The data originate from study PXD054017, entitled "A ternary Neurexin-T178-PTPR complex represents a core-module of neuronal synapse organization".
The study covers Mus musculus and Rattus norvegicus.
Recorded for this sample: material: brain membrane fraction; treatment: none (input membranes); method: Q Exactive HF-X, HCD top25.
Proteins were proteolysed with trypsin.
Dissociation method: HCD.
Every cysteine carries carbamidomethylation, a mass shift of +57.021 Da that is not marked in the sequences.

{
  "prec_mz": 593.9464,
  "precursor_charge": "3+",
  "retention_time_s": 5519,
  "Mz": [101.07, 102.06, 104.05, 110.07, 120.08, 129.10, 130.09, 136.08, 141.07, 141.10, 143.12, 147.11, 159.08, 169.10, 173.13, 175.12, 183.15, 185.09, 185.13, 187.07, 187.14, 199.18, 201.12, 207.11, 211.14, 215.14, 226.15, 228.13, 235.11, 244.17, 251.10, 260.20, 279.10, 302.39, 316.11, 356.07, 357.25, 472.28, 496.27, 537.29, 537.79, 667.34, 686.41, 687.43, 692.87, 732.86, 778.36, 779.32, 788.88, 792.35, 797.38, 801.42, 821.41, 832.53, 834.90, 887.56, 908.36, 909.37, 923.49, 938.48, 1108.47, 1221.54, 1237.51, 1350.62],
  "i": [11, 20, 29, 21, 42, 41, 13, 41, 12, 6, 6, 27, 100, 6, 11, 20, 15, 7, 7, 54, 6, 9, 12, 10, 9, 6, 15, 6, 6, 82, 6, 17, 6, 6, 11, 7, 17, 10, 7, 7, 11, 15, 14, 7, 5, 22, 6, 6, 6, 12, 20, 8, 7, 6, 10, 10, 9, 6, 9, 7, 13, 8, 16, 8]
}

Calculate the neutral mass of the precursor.
Neutral mass = 3 × (m/z − 1.00728) = 1778.817 Da.

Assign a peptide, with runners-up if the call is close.
1. DAEMDRNFDTLDLPK, 99%

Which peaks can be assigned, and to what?
y1 at 147.11, y2 at 244.17, y3 at 357.25, y4 at 472.28, y6 at 686.41, y11^2+ at 667.34, y12^2+ at 732.86, y13^2+ at 797.38, b2 at 187.07, b3 at 316.11, y1-H2O at 129.10, y1-NH3 at 130.09, y2-H2O at 226.15, a2 at 159.08, int(LP-CO) at 183.15, int(TL-CO) at 187.14, int(LP) at 211.14, int(TL) at 215.14, immonium E at 102.06, immonium M at 104.05, immonium F at 120.08

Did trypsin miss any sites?
Missed after R6; count 1.

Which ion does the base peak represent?
mz=159.08; ion=a2; description=the first 2 residues (DA), charge 1+, minus CO